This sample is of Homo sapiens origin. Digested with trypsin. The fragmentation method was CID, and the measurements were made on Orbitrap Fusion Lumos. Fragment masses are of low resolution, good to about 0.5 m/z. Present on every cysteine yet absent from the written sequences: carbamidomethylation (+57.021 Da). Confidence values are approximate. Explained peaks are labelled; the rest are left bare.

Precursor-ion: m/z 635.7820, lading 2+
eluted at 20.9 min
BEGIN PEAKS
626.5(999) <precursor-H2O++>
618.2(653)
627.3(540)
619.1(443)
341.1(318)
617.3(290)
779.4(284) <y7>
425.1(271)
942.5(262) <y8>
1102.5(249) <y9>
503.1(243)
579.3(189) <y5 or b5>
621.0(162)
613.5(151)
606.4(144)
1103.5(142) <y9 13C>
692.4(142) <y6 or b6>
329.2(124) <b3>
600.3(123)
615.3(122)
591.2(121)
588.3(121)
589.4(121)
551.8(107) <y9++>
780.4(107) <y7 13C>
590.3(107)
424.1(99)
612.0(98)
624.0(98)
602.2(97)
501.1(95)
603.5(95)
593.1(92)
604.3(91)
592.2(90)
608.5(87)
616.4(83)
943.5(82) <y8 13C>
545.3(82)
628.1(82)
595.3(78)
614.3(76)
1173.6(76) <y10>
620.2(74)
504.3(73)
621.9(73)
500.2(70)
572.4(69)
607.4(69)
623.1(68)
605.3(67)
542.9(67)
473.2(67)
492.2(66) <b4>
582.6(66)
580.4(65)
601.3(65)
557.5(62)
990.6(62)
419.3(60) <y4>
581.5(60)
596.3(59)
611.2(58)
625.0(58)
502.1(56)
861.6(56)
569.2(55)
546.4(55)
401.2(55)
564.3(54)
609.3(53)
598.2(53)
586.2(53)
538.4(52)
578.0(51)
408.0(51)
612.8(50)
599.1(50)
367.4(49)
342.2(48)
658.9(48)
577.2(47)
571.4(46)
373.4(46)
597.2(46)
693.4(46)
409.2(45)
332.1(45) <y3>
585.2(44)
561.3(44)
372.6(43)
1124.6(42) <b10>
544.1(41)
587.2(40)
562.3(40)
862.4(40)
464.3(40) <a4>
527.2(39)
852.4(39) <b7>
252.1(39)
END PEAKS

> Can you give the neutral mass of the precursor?
1269.549 Da, the result of (m/z minus 1.00728) times 2.

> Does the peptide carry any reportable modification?
None.

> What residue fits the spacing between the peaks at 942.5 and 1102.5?
Gap 160.0: cysteine (C) with carbamidomethylation, residue mass 160.0.

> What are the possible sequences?
#1 PACYSLCSGQK (almost certain, 99%)

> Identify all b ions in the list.
b3, b4, b7 and b10.

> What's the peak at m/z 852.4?
The peak at m/z 852.4 comes from b7, that is, the first 7 residues (PACYSLC), charge 1+.